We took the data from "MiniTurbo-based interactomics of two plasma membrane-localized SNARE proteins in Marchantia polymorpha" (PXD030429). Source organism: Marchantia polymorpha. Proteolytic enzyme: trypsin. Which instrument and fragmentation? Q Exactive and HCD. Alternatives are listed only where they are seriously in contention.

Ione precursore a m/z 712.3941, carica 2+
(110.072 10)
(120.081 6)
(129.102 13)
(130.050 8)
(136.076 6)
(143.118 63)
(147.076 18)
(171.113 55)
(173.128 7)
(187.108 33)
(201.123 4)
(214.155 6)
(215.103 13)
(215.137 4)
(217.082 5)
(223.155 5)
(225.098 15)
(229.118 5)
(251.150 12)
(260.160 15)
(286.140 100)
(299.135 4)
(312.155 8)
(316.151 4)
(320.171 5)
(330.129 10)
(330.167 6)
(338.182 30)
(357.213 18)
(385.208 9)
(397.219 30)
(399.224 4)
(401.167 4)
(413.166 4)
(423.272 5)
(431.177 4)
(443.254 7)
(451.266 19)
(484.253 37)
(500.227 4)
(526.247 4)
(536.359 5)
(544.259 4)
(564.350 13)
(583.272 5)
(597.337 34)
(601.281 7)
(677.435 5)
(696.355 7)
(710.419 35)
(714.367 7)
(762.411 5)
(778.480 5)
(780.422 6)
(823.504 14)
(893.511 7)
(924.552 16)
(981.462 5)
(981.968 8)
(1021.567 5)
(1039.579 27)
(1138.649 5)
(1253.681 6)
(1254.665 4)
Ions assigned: 110.07 = Imm-H, 130.05 = y1-NH3, 143.12 = a2, 147.08 = y1, 171.11 = b2, 173.13 = int. IS-CO, 187.11 = int. DV-CO, 201.12 = int. IS, 215.10 = int. DV, 215.14 = int. TL, 217.08 = int. DT, 223.16 = int. HI-CO, 225.10 = int. SH, 229.12 = int. LD, 251.15 = int. HI, 260.16 = y2, 286.14 = b3, 312.16 = int. DTL-H2O, 316.15 = int. VDT, 320.17 = int. ISH-H2O, 330.13 = int. DVD, 330.17 = int. DTL, 338.18 = int. ISH, 357.21 = a4, 385.21 = b4, 397.22 = y3, 431.18 = int. DVDT, 443.25 = int. DTLI, 451.27 = int. IISH, 484.25 = y4, 583.27 = b6-H2O, 597.34 = y5, 601.28 = b6, 696.36 = b7-H2O, 710.42 = y6, 714.37 = b7, 823.50 = y7, 924.55 = y8, 1021.57 = y9-H2O, 1039.58 = y9, 1138.65 = y10, 1253.68 = y11
ID: GLDVDTLIISHIQ
Confidence: 0.99
Lower-ranked matches: n/a
Modified residues: none | Molecular formula: C63H106N16O21 | Calculated monoisotopic mass: 1422.7718 Da | Protein match: Uncharacterized protein (AXG93_2018s1220, A0A176WFA4) | Position in protein: 107-119 | Peptide ends: one end was not made by the enzyme